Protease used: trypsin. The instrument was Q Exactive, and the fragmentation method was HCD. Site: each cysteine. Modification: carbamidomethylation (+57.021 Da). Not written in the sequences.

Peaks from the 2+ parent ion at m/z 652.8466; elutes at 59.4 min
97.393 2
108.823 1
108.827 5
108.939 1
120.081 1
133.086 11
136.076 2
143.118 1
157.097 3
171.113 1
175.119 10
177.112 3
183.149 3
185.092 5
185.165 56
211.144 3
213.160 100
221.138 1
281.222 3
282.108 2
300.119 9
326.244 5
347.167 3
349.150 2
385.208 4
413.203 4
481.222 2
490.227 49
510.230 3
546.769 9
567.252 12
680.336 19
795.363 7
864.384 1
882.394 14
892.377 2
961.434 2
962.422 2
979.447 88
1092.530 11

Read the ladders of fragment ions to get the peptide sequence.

The uncharged mass of the precursor at m/z 652.8466 (2+) is 1303.679 Da.

Take water plus a proton (19.018) as the start and read the y series from the C-terminus:
y1 175.119: +156.101 = R
y3 347.167: +172.048 = possibly D + G (order not shown)
y4 510.230: +163.063 = Y
y5 567.252: +57.022 = G
y6 680.336: +113.084 = L/I
y7 795.363: +115.027 = D
y8 882.394: +87.031 = S
y9 979.447: +97.053 = P
y10 1092.530: +113.083 = L/I
Gap between the last y ion and the whole peptide (MH+): 212.16 = possibly L/I + V (order not shown)

Here is the b series, read from the N-terminus and starting from a proton (1.007):
b2 213.160: +212.153 = possibly L/I + V (order not shown)
b3 326.244: +113.084 = L/I

Reading, N- to C-terminus: [212.153]LPSDLGY[172.048]R (unresolved stretches are given as masses). L = Leu or Ile.

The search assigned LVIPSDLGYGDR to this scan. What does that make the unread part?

212.153: LV, 212.152 by calculation
172.048: GD, 172.048 by calculation
The peptide's calculated mass is 1303.677 Da.

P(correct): 99%
Assignments: [(175.119, "y_1"), (347.167, "y_3"), (510.230, "y_4"), (567.252, "y_5"), (680.336, "y_6"), (795.363, "y_7"), (882.394, "y_8"), (979.447, "y_9"), (490.227, "y_9²⁺"), (1092.530, "y_10"), (546.769, "y_10²⁺"), (213.160, "b_2"), (326.244, "b_3"), (864.384, "y_8-H2O"), (961.434, "y_9-H2O"), (962.422, "y_9-NH3"), (481.222, "y_9-H2O²⁺"), (185.165, "a_2"), (143.118, "int. LG-CO"), (157.097, "int. PS-CO"), (171.113, "int. LG"), (183.149, "int. IP-CO"), (185.092, "int. PS"), (211.144, "int. IP"), (282.108, "int. PSD-H2O"), (300.119, "int. PSD"), (413.203, "int. IPSD"), (136.076, "imm(Y)")]